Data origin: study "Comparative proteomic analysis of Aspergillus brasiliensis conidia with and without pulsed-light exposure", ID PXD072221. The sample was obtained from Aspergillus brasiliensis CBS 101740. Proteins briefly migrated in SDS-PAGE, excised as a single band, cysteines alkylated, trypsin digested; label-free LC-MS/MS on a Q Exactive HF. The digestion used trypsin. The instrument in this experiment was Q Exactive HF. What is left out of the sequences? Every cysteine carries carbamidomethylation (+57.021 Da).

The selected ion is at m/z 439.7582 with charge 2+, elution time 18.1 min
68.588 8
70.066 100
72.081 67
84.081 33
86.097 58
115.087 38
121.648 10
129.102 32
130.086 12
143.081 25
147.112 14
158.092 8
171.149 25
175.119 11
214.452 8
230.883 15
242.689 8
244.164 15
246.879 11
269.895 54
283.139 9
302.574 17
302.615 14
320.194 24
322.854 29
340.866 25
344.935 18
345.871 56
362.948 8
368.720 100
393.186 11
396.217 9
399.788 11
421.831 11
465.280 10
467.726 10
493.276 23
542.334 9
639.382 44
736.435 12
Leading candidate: AAPPANLPK
How sure: 0.99
Calculated monoisotopic mass: 877.5022 Da | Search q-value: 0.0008 | Source protein: Dienelactone hydrolase domain-containing protein (ASPBRDRAFT_45203, A0A1L9UE08) | Residues: 146-154
Labelled peaks: imm P at 70.066, imm K-NH3 at 84.081, imm L/I at 86.097, a(2) at 115.087, y(1)-H2O at 129.102, y(1)-NH3 at 130.086, b(2) at 143.081, y(1) at 147.112, y(2) at 244.164, PAN internal at 283.139, y(6)++ at 320.194, y(7)++ at 368.720, PPANL internal at 493.276, y(5) at 542.334, y(6) at 639.382, y(7) at 736.435